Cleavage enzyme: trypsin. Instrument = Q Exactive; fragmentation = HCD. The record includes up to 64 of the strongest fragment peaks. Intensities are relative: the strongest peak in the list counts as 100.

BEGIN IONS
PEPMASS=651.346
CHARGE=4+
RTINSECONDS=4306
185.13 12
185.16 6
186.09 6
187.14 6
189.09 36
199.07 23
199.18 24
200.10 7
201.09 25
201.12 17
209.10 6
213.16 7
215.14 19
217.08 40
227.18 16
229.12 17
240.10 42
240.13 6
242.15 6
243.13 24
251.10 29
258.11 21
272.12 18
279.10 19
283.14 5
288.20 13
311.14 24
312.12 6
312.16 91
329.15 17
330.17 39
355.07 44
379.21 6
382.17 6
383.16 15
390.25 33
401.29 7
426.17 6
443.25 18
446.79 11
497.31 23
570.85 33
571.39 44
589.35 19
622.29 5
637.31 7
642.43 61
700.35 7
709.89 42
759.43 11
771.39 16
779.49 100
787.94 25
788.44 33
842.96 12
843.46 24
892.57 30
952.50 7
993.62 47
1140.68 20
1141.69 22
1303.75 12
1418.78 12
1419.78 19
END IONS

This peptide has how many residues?
Its length is 23 residues.

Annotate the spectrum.
288.20 y2 +LR, 401.29 y3 +L, 571.39 y5 +GL, 642.43 y6 +A, 779.49 y7 +H, 390.25 y7++, 892.57 y8 +I, 446.79 y8++, 993.62 y9 +T, 497.31 y9++, 1140.68 y10 +F, 570.85 y10++, 1303.75 y11 +Y, 1418.78 y12 +D, 709.89 y12++, 759.43 y13++ +V, 787.94 y14++ +G, 217.08 b2 +DT, 330.17 b3 +L, 443.25 b4 +I, 700.35 b6 +EQ, 771.39 b7 +A, 842.96 y15-H2O++, 843.46 y15-NH3++, 199.07 b2-H2O, 312.16 b3-H2O, 189.09 a2, 186.09 int. QG, 187.14 int. TL-CO, 199.18 int. LI-CO, 200.10 int. QA, 201.09 int. AE, 209.10 int. HA, 215.14 int. TL, 227.18 int. LI, 240.10 int. EQ-H2O, 242.15 int. AGL, 243.13 int. IE, 251.10 int. DY-CO, 258.11 int. EQ, 272.12 int. GVD, 279.10 int. DY, 311.14 int. EQA-H2O, 329.15 int. EQA, 379.21 int. IHAG, 426.17 int. DYF, 788.44 y14++ isotope, 1141.69 y10 isotope, 1419.78 y12 isotope

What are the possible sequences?
DTLIEQAEQGVDYFTIHAGLLLR
ID confidence: 0.99

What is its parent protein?
Phosphomethylpyrimidine synthase (thiC, B6EGV1), residues 314 to 336.

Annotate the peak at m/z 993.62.
The peak at m/z 993.62 belongs to y9, i.e. the last 9 residues (TIHAGLLLR), charge 1+.

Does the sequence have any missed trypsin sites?
None.

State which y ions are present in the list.
y2, y3, y5, y6, y7, y8, y9, y10, y11, y12, y13 and y14.